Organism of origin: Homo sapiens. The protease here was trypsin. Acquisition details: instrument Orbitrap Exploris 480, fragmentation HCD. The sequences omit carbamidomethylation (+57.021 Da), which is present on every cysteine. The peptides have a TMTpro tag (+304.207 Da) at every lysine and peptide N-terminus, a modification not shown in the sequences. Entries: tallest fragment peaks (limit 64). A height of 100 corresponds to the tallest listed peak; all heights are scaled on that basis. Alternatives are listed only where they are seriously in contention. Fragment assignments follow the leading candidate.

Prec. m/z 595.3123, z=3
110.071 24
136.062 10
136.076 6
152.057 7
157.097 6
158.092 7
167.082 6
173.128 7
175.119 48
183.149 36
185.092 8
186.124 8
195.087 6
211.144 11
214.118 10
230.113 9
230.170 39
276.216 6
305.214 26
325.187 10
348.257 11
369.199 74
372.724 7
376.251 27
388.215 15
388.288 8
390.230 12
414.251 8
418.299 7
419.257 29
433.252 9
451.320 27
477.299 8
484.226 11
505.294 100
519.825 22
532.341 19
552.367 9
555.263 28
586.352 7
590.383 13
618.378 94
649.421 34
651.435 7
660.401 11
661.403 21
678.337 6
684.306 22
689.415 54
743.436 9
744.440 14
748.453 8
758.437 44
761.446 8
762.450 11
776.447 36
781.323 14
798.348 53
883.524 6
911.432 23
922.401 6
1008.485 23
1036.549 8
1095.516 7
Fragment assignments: {"Imm-H": 110.071, "int SP-CO": 157.097, "y1-NH3": 158.092, "int SP-H2O": 167.082, "y1": 175.119, "int PL-CO": 183.149, "int SP": 185.092, "int GH": 195.087, "int PL": 211.144, "intact tag": 305.214, "int PLN": 325.187, "a1": 348.257, "y3": 369.199, "b1": 376.251, "a2": 477.299, "y4": 484.226, "b2": 505.294, "y5": 555.263, "a3": 590.383, "b3": 618.378, "y6": 684.306, "b4": 689.415, "a5": 748.453, "b5-H2O": 758.437, "b5": 776.447, "y7-NH3": 781.323, "y7": 798.348, "y8": 911.432, "y9": 1008.485, "y10": 1095.516}
Likeliest peptide: AELASPLNEADGHR, 0.99
Molecular formula: C69[13C]7H123N21[15N]2O26 | Matched intensity: 66% | Cleavages seen: 12 of 13 | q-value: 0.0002 | Source protein: BBSome complex member BBS2 (BBS2, Q9BXC9) | Residues: 361-374 | Protein's organism: Homo sapiens | Precursor neutral mass: 1782.915 Da | Order not shown by the fragments: G12-H13